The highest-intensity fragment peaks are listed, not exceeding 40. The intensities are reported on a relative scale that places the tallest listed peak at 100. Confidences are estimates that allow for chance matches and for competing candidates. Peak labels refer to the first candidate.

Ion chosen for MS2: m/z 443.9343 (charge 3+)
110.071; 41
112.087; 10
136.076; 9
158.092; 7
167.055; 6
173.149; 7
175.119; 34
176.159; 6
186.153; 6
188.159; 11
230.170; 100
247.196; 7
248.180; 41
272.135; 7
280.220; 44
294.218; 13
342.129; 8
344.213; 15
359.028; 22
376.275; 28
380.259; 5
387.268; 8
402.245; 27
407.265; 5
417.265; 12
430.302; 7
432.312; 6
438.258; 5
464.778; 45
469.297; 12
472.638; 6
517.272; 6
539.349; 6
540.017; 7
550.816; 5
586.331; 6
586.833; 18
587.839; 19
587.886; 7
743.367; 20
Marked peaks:
ion	m/z
immonium R-NH3	112.087
y1-NH3	158.092
y1	175.119
whole tag	230.170
y2-NH3	272.135
b1²⁺	294.218
PED internal	342.129
y3	402.245
b3²⁺	407.265
prec-NH3³⁺	438.258
b4²⁺	464.778
y4	517.272
y6	743.367
Proposed sequence: [TMT6plex]-K[TMT6plex]PEDINR, probability 0.98
Chemical formula: C52[13C]8H102N14[15N]2O17; Theoretical neutral mass: 1328.7818 Da; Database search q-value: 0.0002; Protein's organism: Oreochromis niloticus

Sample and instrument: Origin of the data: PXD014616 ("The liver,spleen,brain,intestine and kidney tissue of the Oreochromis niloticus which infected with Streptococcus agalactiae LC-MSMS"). organism=Oreochromis niloticus niloticus. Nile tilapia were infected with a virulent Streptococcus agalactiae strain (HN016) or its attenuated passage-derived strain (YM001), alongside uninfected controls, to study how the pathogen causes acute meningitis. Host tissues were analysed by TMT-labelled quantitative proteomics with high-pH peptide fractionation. Sample details: fraction: 10. Digestion was done with trypsin. Run on Q Exactive, fragmented with HCD.